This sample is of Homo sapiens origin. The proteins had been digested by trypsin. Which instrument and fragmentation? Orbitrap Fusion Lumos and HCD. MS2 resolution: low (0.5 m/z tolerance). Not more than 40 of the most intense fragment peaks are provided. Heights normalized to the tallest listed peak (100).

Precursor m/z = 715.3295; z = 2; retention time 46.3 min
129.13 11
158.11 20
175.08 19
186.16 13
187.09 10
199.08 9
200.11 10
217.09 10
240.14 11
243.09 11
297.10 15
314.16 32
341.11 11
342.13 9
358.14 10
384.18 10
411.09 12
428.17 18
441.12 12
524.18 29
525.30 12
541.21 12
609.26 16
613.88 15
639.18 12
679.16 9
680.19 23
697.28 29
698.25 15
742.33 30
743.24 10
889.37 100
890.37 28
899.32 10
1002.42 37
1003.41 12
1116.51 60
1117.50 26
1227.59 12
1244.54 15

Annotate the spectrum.
ion	m/z
y1	175.08
y5	639.18
y6	742.33
y7	889.37
y8	1002.42
y9	1116.51
y10	1244.54
b2	186.16
b3	314.16
b4	428.17
b5	541.21
y10-H2O 2+	613.88
b3-NH3	297.10
b4-NH3	411.09
a2 or y1-NH3	158.11
b5-NH3 or y4	524.18
y10-NH3 or a11	1227.59
y6 iso1	743.24
y7 iso1	890.37
y8 iso1	1003.41
y9 iso1	1117.50

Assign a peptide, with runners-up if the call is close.
NAQNIFCDSVYR 0.99

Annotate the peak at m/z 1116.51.
m/z 1116.51: y9, the last 9 residues (NIFCDSVYR), charge 1+.